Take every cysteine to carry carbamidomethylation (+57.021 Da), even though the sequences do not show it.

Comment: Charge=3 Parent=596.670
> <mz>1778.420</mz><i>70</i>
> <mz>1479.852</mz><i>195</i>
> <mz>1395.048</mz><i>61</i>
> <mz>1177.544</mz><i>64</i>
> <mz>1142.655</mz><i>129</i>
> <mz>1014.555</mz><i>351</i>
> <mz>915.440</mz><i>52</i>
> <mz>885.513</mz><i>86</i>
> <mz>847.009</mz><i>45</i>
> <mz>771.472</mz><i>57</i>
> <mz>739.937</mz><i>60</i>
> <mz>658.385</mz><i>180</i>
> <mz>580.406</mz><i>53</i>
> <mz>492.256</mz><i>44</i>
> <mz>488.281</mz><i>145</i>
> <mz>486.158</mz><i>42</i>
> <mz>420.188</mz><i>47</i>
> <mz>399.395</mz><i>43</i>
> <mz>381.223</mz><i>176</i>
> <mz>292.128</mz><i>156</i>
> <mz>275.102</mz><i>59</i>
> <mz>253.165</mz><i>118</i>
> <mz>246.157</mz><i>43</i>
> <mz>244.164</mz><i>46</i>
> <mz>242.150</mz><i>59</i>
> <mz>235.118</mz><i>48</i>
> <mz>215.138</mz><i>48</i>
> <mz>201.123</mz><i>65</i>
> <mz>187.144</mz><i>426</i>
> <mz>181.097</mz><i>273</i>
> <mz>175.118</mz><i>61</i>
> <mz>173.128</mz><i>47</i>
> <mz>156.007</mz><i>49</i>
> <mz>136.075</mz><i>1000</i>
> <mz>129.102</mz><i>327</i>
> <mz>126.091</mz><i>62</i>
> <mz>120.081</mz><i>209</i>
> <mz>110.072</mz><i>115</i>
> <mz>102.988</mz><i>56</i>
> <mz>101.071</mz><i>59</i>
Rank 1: YQQLIKENLK[+42.0106]EIAR, probability 99%
PTMs: acetylation on K10; Formula: C80H134N22O24; Theoretical neutral mass: 1786.9941 Da; Neutral mass: 1786.988 Da; Residues whose order the peaks leave open: Y1-Q2, E11-I12
Peak labels:
> <mz>1778.420</mz><i>70</i> unassigned
> <mz>1479.852</mz><i>195</i> y12-NH3
> <mz>1395.048</mz><i>61</i> unassigned
> <mz>1177.544</mz><i>64</i> unassigned
> <mz>1142.655</mz><i>129</i> y9
> <mz>1014.555</mz><i>351</i> y8
> <mz>915.440</mz><i>52</i> unassigned
> <mz>885.513</mz><i>86</i> y7
> <mz>847.009</mz><i>45</i> unassigned
> <mz>771.472</mz><i>57</i> y6
> <mz>739.937</mz><i>60</i> y12-H2O 2+
> <mz>658.385</mz><i>180</i> y5
> <mz>580.406</mz><i>53</i> unassigned
> <mz>492.256</mz><i>44</i> unassigned
> <mz>488.281</mz><i>145</i> y4
> <mz>486.158</mz><i>42</i> unassigned
> <mz>420.188</mz><i>47</i> b3
> <mz>399.395</mz><i>43</i> unassigned
> <mz>381.223</mz><i>176</i> unassigned
> <mz>292.128</mz><i>156</i> b2
> <mz>275.102</mz><i>59</i> b2-NH3
> <mz>253.165</mz><i>118</i> unassigned
> <mz>246.157</mz><i>43</i> y2
> <mz>244.164</mz><i>46</i> unassigned
> <mz>242.150</mz><i>59</i> internal QL
> <mz>235.118</mz><i>48</i> unassigned
> <mz>215.138</mz><i>48</i> unassigned
> <mz>201.123</mz><i>65</i> unassigned
> <mz>187.144</mz><i>426</i> unassigned
> <mz>181.097</mz><i>273</i> unassigned
> <mz>175.118</mz><i>61</i> y1
> <mz>173.128</mz><i>47</i> unassigned
> <mz>156.007</mz><i>49</i> unassigned
> <mz>136.075</mz><i>1000</i> immonium Y
> <mz>129.102</mz><i>327</i> unassigned
> <mz>126.091</mz><i>62</i> immonium K(ac)-NH3
> <mz>120.081</mz><i>209</i> unassigned
> <mz>110.072</mz><i>115</i> unassigned
> <mz>102.988</mz><i>56</i> unassigned
> <mz>101.071</mz><i>59</i> immonium Q

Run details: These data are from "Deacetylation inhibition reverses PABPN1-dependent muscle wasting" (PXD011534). Biological source: Mus musculus. Sample conditions: genotype: PABPN1 knockdown (shRNA); extract: acetyl-lysine peptide enrichment. Digestion protease: trypsin. These spectra were measured on Q Exactive.